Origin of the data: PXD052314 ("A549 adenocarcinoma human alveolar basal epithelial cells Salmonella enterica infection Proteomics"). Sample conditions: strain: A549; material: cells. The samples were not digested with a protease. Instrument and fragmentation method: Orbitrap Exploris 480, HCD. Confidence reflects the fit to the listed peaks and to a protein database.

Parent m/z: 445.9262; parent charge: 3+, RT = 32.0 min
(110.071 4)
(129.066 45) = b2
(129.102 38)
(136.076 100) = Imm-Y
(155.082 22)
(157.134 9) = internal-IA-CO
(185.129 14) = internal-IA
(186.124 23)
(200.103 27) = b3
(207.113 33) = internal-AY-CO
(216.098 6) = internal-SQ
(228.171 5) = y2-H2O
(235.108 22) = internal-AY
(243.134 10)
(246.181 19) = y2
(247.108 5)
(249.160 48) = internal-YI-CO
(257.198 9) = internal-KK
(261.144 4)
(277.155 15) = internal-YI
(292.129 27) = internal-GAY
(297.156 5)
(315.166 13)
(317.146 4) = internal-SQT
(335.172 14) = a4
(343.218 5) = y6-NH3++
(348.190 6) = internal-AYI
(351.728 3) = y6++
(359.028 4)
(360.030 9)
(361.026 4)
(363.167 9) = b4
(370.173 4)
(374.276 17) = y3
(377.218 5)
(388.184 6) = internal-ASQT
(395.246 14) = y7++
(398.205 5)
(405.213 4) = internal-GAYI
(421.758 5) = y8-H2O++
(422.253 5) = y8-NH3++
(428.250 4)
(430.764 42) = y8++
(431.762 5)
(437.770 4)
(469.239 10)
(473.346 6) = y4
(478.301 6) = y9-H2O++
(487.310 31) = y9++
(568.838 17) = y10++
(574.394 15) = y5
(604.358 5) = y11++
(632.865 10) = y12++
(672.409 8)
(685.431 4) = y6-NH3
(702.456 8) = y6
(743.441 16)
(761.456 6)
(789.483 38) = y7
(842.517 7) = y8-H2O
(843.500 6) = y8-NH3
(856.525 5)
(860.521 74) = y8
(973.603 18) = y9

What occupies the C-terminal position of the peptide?
Valine (V)

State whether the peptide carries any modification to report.
No, none to report.

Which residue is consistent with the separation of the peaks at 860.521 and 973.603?
Observed 113.082, residue mass 113.084, matched to leucine or isoleucine (L/I).

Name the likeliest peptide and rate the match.
AGAYIASQTVKKV (near certain, 99%)